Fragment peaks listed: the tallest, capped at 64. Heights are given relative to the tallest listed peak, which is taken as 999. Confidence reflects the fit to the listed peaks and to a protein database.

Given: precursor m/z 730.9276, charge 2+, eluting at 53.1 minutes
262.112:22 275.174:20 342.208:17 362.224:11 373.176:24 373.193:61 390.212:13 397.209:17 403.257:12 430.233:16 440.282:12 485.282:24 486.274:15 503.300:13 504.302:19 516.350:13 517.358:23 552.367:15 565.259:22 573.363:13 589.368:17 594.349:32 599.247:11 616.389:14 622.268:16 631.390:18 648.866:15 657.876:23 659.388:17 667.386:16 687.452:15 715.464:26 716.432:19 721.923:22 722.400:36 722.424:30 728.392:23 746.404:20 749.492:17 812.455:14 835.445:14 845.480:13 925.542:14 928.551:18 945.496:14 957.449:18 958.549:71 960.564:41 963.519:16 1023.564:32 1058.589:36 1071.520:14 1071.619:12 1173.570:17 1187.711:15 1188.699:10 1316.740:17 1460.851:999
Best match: KFNLLVDDLKQK, 99%
PTMs: none | Elemental formula: C67H113N17O19 | Precursor mass error: +0.5 ppm
Interpreted peaks: 275.17 = y2, 516.35 = y4, 631.39 = y5, 746.40 = y6, 845.48 = y7, 958.55 = y8, 390.21 = b3, 503.30 = b4, 616.39 = b5, 715.46 = b6, 945.50 = b8, 1058.59 = b9, 657.88 = b11^2, 728.39 = y6-18, 373.19 = b3-17, 485.28 = b4-18, 486.27 = b4-17, 812.46 = b7-18, 648.87 = b11-18^2, 362.22 = a3, 687.45 = a6, 721.92 = precursor-18^2, 722.42 = precursor-17^2, 1460.85 = precursor

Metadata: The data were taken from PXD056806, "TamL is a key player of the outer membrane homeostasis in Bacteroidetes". Sample species: Flavobacterium johnsoniae. The sample: medium: CYE medium. The proteins underwent trypsin digestion. The mass spectrometer used for acquisition was timsTOF Pro.